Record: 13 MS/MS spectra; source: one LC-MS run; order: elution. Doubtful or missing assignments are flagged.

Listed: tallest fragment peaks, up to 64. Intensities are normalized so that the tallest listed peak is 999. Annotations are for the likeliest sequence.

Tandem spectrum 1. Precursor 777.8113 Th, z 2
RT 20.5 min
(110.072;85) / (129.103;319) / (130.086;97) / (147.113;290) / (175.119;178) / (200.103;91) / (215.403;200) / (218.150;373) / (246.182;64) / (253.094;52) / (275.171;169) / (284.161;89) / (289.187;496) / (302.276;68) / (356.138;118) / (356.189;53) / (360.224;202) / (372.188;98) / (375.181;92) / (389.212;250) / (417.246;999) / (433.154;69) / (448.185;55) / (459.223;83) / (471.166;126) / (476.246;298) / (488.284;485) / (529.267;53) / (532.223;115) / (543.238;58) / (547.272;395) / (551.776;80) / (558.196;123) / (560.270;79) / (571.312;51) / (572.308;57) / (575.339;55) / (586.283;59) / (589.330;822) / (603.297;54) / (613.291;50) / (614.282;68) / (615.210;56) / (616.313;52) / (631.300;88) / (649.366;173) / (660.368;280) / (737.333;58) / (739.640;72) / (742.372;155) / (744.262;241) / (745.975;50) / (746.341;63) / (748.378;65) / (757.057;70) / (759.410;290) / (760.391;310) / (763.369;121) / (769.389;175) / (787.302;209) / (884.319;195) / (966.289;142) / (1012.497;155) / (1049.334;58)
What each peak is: {"147.113": "y1", "218.150": "y2", "289.187": "y3", "360.224": "y4", "417.246": "y5", "488.284": "y6", "589.330": "y7", "660.368": "y8", "356.138": "b3", "471.166": "b4", "558.196": "b5", "744.262": "b7", "966.289": "b9", "129.103": "y1-H2O", "130.086": "y1-NH3", "572.308": "y7-NH3", "1049.334": "b10-H2O", "200.103": "int(AGA)", "253.094": "int(HD)", "110.072": "immonium H"}
Candidate sequences:
  M(+15.99)AHDSGEC(+47.98)ATAGAAAK (0.65)
  MAH(+15.99)DSGEC(+47.98)ATAGAAAK (0.25)
Protein: Glycolate Oxidase (GOX, D8LDI6)
Measured neutral mass: 1553.608 Da

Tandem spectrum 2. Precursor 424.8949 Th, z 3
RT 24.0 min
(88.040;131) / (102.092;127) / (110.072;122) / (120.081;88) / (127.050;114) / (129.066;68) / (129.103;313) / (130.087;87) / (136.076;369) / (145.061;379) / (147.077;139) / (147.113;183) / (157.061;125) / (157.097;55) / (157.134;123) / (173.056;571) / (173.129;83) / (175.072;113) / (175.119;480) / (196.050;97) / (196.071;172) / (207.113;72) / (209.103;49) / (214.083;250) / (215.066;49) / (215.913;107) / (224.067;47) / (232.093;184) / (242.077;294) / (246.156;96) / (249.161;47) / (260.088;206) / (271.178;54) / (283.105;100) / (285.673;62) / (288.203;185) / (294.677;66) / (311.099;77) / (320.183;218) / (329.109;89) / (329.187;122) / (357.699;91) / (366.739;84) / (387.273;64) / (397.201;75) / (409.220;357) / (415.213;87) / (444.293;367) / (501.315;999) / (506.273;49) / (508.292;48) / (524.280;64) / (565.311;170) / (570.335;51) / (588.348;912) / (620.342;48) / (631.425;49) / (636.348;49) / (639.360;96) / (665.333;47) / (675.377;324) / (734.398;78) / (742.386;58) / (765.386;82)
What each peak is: {"175.119": "y1", "246.156": "y2", "409.220": "y3", "508.292": "y4", "565.311": "y5", "636.348": "y6", "524.280": "b5", "765.386": "b8", "506.273": "b5-H2O", "110.072": "immonium H", "136.076": "immonium Y"}
Candidate sequences:
  ITHATP(+15.99)AGVYAR (0.90)
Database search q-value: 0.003
Protein: alkaline phosphatase (Esi_0002_0097, D7FQ12)
Measured neutral mass: 1271.663 Da

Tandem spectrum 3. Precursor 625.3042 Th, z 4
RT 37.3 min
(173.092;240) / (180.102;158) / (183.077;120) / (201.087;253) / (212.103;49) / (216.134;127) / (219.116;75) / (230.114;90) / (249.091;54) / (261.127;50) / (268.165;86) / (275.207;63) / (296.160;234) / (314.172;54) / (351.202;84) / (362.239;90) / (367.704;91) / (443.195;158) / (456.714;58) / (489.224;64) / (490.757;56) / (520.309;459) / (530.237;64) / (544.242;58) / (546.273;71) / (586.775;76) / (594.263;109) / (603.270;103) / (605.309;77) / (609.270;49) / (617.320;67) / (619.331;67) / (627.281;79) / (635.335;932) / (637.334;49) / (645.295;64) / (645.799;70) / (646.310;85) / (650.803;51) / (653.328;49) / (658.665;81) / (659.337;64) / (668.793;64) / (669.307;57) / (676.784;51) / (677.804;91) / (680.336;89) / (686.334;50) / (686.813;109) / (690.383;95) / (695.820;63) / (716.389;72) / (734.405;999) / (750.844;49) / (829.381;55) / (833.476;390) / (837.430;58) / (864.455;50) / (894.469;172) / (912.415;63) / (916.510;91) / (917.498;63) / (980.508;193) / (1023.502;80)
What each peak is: {"275.207": "y2", "362.239": "y3", "520.309": "y5", "635.335": "y6", "734.405": "y7", "367.704": "y7^2", "833.476": "y8", "980.508": "y9", "490.757": "y9^2", "605.309": "y11^2", "201.087": "b2", "314.172": "b3", "645.295": "b12^2", "695.820": "b13^2", "617.320": "y6-H2O", "716.389": "y7-H2O", "916.510": "y9-CH4SO", "546.273": "y10-NH3^2", "183.077": "b2-H2O", "296.160": "b3-H2O", "686.813": "b13-H2O^2", "750.844": "b14-H2O^2", "173.092": "a2", "212.103": "int(TQ-H2O)", "216.134": "int(SK)", "230.114": "int(TQ)", "645.799": "b12^2 13C"}
Candidate sequences:
  EALMTTVHAM(+31.99)TATQM(+15.99)VVDGTSKK (0.60)
  EALM(+31.99)TTVHAMTATQM(+15.99)VVDGTSKK (0.25)
Protein: Glyceraldehyde-3-phosphate dehydrogenase (GAP, D7FSU9)
Measured neutral mass: 2497.188 Da

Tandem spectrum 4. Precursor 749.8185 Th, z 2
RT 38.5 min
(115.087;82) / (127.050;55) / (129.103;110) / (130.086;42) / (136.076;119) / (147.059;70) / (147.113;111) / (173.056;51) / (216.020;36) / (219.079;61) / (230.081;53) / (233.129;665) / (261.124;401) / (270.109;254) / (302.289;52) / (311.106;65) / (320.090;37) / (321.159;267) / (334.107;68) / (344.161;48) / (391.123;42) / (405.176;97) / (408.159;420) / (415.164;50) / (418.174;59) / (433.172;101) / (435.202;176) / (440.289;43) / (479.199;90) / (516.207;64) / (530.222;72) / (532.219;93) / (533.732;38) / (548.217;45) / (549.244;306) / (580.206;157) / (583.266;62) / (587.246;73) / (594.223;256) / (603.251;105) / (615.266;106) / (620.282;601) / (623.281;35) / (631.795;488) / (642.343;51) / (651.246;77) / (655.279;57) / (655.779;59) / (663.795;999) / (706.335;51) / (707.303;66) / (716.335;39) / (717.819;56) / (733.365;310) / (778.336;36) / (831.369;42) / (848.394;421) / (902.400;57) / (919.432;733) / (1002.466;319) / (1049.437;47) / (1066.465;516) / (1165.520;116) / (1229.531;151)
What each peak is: {"147.113": "y1", "321.159": "y2", "435.202": "y3", "549.244": "y4", "620.282": "y5", "733.365": "y6", "848.394": "y7", "919.432": "y8", "1066.465": "y9", "533.732": "y9^2", "1229.531": "y10", "615.266": "y10^2", "663.795": "y11^2", "173.056": "b2", "270.109": "b3", "433.172": "b4", "580.206": "b5", "651.246": "b6", "129.103": "y1-H2O", "130.086": "y1-NH3", "418.174": "y3-NH3", "532.219": "y4-NH3", "603.251": "y5-NH3", "716.335": "y6-NH3", "831.369": "y7-NH3", "902.400": "y8-NH3", "1002.466": "y9-CH4SO", "1049.437": "y9-NH3", "583.266": "y10-CH4SO^2", "631.795": "y11-CH4SO^2", "655.279": "y11-NH3^2", "415.164": "b4-H2O", "516.207": "b5-CH4SO", "587.246": "b6-CH4SO", "405.176": "a4", "717.819": "prec-CH4SO^2", "219.079": "int(M(+15.99)A)", "233.129": "int(PY-CO)", "261.124": "int(PY)", "311.106": "int(YM(+15.99))", "334.107": "int(M(+15.99)AD)", "408.159": "int(PYM(+15.99))", "479.199": "int(PYM(+15.99)A)", "594.223": "int(PYM(+15.99)AD)", "707.303": "int(PYM(+15.99)ADI)", "136.076": "immonium Y", "655.779": "y11-NH3^2 13C"}
Candidate sequences:
  GDPYM(+15.99)ADIANNC(+71.04)K (0.90)
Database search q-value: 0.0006
Protein: Photosystem II 11 kDa protein (PSB, D8LJ72)
Measured neutral mass: 1497.622 Da

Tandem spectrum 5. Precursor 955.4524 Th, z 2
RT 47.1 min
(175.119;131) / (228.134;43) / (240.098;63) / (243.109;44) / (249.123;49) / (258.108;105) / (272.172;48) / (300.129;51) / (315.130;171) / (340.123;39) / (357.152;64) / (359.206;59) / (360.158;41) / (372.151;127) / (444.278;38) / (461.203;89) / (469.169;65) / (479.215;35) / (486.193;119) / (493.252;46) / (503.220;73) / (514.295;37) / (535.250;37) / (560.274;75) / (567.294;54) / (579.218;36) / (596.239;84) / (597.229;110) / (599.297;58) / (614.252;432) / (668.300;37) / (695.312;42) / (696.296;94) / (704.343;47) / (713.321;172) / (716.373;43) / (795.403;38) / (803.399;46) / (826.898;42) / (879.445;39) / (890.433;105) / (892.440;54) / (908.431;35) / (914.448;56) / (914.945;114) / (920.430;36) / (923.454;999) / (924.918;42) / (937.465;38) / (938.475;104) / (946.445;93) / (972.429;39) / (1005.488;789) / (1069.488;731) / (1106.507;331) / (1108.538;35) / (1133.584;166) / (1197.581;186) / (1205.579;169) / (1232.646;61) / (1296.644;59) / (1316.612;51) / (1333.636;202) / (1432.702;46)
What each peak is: {"175.119": "y1", "493.252": "y5", "972.429": "y9", "1069.488": "y10", "535.250": "y10^2", "1197.581": "y11", "599.297": "y11^2", "1296.644": "y12", "826.898": "y16^2", "258.108": "b3", "315.130": "b4", "372.151": "b5", "486.193": "b6", "614.252": "b7", "713.321": "b8", "938.475": "b10", "908.431": "y9-CH4SO", "1005.488": "y10-CH4SO", "1133.584": "y11-CH4SO", "567.294": "y11-CH4SO^2", "1232.646": "y12-CH4SO", "704.343": "y13-NH3^2", "240.098": "b3-H2O", "469.169": "b6-NH3", "596.239": "b7-H2O", "597.229": "b7-NH3", "695.312": "b8-H2O", "696.296": "b8-NH3", "923.454": "prec-CH4SO^2", "946.445": "prec-H2O^2", "228.134": "int(QV)", "243.109": "int(NQ)", "300.129": "int(GNQ)", "357.152": "int(GGNQ)"}
Candidate sequences:
  (+27.99)-ASAGGNQVKPGFQM(+15.99)GGGFR (0.75)
  AS(+27.99)AGGNQVKPGFQM(+15.99)GGGFR (0.10)
Protein: Manganese stabilising protein (PsbO, D8LG03)
Measured neutral mass: 1908.890 Da

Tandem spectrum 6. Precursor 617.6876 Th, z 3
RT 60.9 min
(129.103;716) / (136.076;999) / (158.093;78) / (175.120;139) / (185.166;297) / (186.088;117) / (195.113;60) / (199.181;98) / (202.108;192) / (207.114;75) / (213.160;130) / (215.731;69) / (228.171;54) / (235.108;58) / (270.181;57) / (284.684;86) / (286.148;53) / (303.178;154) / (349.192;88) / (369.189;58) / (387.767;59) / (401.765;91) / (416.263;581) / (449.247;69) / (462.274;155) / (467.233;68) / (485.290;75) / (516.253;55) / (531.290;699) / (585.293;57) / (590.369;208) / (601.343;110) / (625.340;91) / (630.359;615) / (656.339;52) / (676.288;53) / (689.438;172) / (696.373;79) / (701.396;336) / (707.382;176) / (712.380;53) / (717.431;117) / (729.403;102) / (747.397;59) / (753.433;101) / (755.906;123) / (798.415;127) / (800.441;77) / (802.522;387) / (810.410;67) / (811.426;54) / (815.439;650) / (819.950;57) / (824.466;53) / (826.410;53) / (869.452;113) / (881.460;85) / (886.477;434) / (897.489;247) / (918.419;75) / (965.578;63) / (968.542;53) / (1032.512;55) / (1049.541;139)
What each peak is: {"175.120": "y1", "303.178": "y3", "416.263": "y4", "531.290": "y5", "630.359": "y6", "701.396": "y7", "815.439": "y8", "886.477": "y9", "1049.541": "y10", "707.382": "y14^2", "755.906": "y15^2", "819.950": "y16^2", "213.160": "b2", "689.438": "b7", "802.522": "b8", "401.765": "b8^2", "965.578": "b9", "158.093": "y1-NH3", "286.148": "y3-NH3", "798.415": "y8-NH3", "869.452": "y9-NH3", "1032.512": "y10-NH3", "747.397": "y15-NH3^2", "185.166": "a2", "186.088": "int(AN)", "195.113": "int(PP)", "207.114": "int(YA-CO)", "228.171": "int(VK)", "235.108": "int(YA)", "462.274": "int(PPPGL)", "625.340": "int(PPPGLY)", "136.076": "immonium Y"}
Candidate sequences:
  LVKPPPGLYANAVDLGAR (0.99)
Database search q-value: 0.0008
Protein: Nitrite transporter NAR1 (NAR1:2, D8LSE1)
Measured neutral mass: 1850.041 Da

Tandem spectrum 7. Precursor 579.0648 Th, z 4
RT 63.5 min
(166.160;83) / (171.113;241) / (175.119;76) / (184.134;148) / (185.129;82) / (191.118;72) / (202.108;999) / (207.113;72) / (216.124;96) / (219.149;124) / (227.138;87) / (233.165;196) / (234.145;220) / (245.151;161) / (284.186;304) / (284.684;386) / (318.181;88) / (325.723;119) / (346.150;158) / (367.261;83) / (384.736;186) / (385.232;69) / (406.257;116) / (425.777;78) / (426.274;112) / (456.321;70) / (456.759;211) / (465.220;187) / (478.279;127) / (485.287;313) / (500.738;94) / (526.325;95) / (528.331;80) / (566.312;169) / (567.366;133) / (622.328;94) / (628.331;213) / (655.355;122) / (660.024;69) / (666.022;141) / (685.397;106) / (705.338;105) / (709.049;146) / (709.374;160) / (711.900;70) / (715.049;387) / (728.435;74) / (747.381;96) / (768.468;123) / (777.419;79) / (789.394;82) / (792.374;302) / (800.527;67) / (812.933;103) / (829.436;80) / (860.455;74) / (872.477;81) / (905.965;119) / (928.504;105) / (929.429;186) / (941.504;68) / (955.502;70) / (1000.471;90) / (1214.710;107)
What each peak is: {"234.145": "y2", "705.338": "y7", "792.374": "y8", "929.429": "y9", "465.220": "y9^2", "1000.471": "y10", "500.738": "y10^2", "628.331": "y18^3", "666.022": "y19^3", "715.049": "y20^3", "171.113": "b2", "318.181": "b3"}
Candidate sequences:
  AVFIGRPVLW(+3.99)GLAHSGEEGVSK (0.35)
Measured neutral mass: 2312.230 Da

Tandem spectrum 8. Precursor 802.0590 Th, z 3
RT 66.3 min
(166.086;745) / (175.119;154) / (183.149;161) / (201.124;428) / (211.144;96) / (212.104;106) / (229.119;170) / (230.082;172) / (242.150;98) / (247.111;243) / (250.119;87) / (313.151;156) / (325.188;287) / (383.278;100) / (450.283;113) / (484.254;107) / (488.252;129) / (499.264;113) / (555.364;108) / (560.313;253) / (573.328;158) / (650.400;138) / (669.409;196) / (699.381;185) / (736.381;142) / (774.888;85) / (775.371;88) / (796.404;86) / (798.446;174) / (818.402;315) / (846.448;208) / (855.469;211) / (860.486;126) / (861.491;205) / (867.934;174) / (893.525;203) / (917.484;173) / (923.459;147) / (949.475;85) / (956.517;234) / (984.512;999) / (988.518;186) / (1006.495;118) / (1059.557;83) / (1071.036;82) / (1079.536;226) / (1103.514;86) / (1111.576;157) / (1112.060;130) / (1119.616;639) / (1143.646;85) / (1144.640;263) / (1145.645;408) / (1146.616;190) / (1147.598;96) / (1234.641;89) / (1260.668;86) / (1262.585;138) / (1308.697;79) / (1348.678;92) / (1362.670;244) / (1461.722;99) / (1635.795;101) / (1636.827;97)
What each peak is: {"499.264": "y5", "699.381": "y7", "846.448": "y8", "917.484": "y9", "988.518": "y10", "1059.557": "y11", "1362.670": "y14", "1461.722": "y15", "923.459": "y18^2", "1079.536": "y21^2", "247.111": "b2", "201.124": "y2-NH3", "1071.036": "y21-NH3^2", "313.151": "int(PNT)"}
Candidate sequences:
  VM(+15.99)PNTPC(+71.04)LVSESAAAFSLGSHAK (0.40)
Measured neutral mass: 2403.155 Da

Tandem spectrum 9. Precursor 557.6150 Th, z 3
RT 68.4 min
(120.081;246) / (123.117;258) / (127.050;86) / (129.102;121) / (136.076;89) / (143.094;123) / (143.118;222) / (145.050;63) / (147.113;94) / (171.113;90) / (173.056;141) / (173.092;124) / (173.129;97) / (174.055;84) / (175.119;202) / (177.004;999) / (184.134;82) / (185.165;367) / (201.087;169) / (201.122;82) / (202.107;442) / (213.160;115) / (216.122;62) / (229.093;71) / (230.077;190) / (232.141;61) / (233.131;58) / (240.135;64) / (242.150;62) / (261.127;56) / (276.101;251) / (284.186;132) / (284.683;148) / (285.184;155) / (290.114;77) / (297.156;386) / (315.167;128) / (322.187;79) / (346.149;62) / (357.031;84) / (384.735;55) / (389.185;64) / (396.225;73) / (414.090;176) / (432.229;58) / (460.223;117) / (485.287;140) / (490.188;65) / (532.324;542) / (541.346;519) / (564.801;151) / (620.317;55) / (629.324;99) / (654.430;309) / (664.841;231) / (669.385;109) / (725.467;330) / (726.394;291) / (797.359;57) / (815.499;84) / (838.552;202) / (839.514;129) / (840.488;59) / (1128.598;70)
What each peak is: {"175.119": "y1", "322.187": "y2", "532.324": "y4", "669.385": "y5", "1128.598": "y9", "564.801": "y9^2", "629.324": "y10^2", "664.841": "y11^2", "173.056": "b2", "230.077": "b3", "620.317": "y10-H2O^2", "242.150": "int(GIA)", "389.185": "int(W(+31.99)LG)", "460.223": "int(AW(+31.99)LG)", "120.081": "immonium F"}
Candidate sequences:
  GDGIAEAW(+31.99)LGHPIFR (0.85)
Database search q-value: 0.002
Protein: Photosystem II CP47 reaction center protein (psbB, D1J718)
Measured neutral mass: 1669.823 Da

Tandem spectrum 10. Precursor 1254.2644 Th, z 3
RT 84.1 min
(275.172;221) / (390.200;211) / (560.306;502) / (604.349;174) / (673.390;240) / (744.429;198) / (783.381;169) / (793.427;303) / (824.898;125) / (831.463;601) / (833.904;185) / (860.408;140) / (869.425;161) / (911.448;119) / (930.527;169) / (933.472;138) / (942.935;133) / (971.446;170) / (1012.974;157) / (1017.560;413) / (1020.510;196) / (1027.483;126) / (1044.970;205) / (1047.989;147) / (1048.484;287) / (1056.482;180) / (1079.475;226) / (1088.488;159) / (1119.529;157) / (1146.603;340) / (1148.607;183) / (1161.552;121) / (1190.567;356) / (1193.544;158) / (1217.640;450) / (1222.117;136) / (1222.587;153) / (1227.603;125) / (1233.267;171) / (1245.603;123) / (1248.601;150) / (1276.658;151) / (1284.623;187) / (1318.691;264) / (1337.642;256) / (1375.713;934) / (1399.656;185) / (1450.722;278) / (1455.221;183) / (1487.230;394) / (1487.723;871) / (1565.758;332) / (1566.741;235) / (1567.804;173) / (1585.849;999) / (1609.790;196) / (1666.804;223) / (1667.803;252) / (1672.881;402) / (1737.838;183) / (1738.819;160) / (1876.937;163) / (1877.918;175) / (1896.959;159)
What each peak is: {"275.172": "y3", "390.200": "y4", "560.306": "y6", "673.390": "y7", "744.429": "y8", "831.463": "y9", "930.527": "y10", "1017.560": "y11", "1146.603": "y12", "1217.640": "y13", "1318.691": "y14", "1375.713": "y15", "1585.849": "y17", "793.427": "y17^2", "1672.881": "y18", "933.472": "b8", "1048.484": "b9", "1119.529": "b10", "1190.567": "b11", "1337.642": "b12", "1450.722": "b13", "1565.758": "b14", "783.381": "b14^2", "1666.804": "b15", "833.904": "b15^2", "1737.838": "b16", "869.425": "b16^2", "1044.970": "b19^2", "1088.488": "b20^2", "1193.544": "b22^2", "824.898": "b15-H2O^2", "860.408": "b16-H2O^2", "1079.475": "b20-H2O^2", "1248.601": "prec-NH3^3", "1667.803": "b15 13C"}
Candidate sequences:
  LGLM(+15.99)DHLHDAAFLDTAMGM(+31.99)SPLGTAESVSALGLDGAK (0.45)
  LGLM(+15.99)DHLHDAAFLDTAM(+31.99)GMSPLGTAESVSALGLDGAK (0.35)
Measured neutral mass: 3759.771 Da

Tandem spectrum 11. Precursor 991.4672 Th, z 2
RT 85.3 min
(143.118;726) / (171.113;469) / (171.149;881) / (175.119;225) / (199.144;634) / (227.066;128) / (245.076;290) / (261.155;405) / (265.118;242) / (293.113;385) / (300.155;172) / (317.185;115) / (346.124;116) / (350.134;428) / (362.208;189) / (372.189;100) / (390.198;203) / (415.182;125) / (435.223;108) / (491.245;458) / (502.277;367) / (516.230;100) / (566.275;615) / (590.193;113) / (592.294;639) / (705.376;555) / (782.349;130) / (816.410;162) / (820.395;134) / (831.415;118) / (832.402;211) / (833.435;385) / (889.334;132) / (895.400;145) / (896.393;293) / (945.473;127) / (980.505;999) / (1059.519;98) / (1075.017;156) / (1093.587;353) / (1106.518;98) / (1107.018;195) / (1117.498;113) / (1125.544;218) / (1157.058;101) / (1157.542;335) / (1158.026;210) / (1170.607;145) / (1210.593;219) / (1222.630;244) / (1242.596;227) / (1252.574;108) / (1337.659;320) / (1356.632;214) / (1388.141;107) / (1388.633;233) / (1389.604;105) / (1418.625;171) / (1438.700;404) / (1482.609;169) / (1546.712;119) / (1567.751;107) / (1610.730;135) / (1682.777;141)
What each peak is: {"261.155": "y3", "390.198": "y4", "491.245": "y5", "592.294": "y6", "705.376": "y7", "833.435": "y8", "980.505": "y9", "1093.587": "y10", "1222.630": "y11", "1337.659": "y12", "1438.700": "y13", "1567.751": "y14", "1682.777": "y15", "171.113": "b2", "300.155": "b3", "415.182": "b4", "889.334": "b8", "372.189": "y4-H2O", "816.410": "y8-NH3", "143.118": "a2", "227.066": "int(ED-H2O)", "245.076": "int(ED)", "346.124": "int(DET)"}
Candidate sequences:
  GIEDETDEIFQLTTQ(+0.98)GGK (0.99)
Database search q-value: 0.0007
Protein: ATP synthase gamma chain, chloroplastic (ATP, D8LBF0)
Measured neutral mass: 1980.920 Da

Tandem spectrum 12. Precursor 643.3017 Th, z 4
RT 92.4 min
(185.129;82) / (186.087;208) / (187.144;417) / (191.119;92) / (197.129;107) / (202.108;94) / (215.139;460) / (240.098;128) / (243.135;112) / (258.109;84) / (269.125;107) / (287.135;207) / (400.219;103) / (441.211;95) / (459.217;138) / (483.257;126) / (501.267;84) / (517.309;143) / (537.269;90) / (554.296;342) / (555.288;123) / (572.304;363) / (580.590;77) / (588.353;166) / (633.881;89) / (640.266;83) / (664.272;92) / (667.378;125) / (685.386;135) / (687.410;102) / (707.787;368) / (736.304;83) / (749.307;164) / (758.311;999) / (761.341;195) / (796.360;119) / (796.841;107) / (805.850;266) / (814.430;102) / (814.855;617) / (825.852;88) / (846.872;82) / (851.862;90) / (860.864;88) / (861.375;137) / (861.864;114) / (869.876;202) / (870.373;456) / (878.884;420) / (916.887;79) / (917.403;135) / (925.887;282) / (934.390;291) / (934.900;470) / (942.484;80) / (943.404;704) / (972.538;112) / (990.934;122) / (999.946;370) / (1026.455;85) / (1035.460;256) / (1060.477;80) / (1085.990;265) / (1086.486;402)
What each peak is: {"664.272": "y13^2", "707.787": "y14^2", "758.311": "y15^2", "814.855": "y16^2", "878.884": "y17^2", "943.404": "y18^2", "999.946": "y19^2", "1035.460": "y20^2", "1085.990": "y21^2", "215.139": "b2", "400.219": "b4", "501.267": "b5", "572.304": "b6", "685.386": "b7", "814.430": "b8", "942.484": "b9", "749.307": "y15-H2O^2", "805.850": "y16-H2O^2", "869.876": "y17-H2O^2", "870.373": "y17-NH3^2", "934.390": "y18-H2O^2", "934.900": "y18-NH3^2", "990.934": "y19-H2O^2", "1026.455": "y20-H2O^2", "197.129": "b2-H2O", "483.257": "b5-H2O", "554.296": "b6-H2O", "667.378": "b7-H2O", "187.144": "a2", "185.129": "int(AI)", "186.087": "int(GQ)", "240.098": "int(EQ-H2O)", "243.135": "int(IE)", "258.109": "int(EQ)", "269.125": "int(TGQ-H2O)", "287.135": "int(TGQ)", "1086.486": "y21^2 13C"}
Candidate sequences:
  LTGQTAIEQLTSGHLSPFGDGQGAF, carrying a calcium ion in place of two protons (+37.947 Da) at an undetermined site (0.40)
Measured neutral mass: 2569.178 Da

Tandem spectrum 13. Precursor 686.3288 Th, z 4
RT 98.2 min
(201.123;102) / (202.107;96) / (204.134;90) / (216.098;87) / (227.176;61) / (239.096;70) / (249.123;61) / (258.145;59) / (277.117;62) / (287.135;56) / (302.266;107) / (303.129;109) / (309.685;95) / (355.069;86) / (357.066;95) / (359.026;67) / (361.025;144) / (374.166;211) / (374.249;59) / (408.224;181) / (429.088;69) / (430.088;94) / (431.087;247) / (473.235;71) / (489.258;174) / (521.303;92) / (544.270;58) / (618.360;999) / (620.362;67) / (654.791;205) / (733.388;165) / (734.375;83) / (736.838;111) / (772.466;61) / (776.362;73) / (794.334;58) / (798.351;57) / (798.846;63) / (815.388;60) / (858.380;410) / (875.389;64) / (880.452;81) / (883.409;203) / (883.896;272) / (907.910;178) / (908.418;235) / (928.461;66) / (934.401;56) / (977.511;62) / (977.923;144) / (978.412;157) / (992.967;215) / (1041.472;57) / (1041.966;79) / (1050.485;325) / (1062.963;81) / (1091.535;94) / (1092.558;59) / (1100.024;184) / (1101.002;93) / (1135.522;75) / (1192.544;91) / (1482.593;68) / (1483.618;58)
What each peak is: {"204.134": "y2", "408.224": "y4", "521.303": "y5", "618.360": "y6", "309.685": "y6^2", "733.388": "y7", "880.452": "y8", "977.511": "y9", "489.258": "y9^2", "1091.535": "y11", "736.838": "y14^2", "858.380": "y17^2", "907.910": "y18^2", "992.967": "y20^2", "1050.485": "y21^2", "1100.024": "y22^2", "1135.522": "y23^2", "1192.544": "y24^2", "258.145": "b3", "473.235": "b5", "544.270": "b6", "815.388": "b9", "928.461": "b10", "1041.472": "y21-H2O^2", "1041.966": "y21-NH3^2", "798.351": "b9-NH3", "216.098": "int(TN)", "287.135": "int(TNA)", "303.129": "int(STN)", "374.166": "int(STNA)", "908.418": "y18^2 13C"}
Candidate sequences:
  AVSTNAVDGLVGADIETGGPFDPLGFGK + a calcium ion in place of two protons (+37.947 Da) (site open) (0.90)
Protein: Light harvesting complex protein (LHCP5, D8LDI3)
Measured neutral mass: 2741.286 Da

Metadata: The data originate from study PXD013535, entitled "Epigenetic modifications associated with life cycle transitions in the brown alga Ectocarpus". In terms of species, the sample is from Ectocarpus siliculosus. Experimental condition: strain: Ec32; material: histones from isolated nuclei; extract: acid-extracted histones, SDS-PAGE gel band, protease digest. Enzyme: trypsin. MS2 spectra: HCD, acquired on Q Exactive HF-X.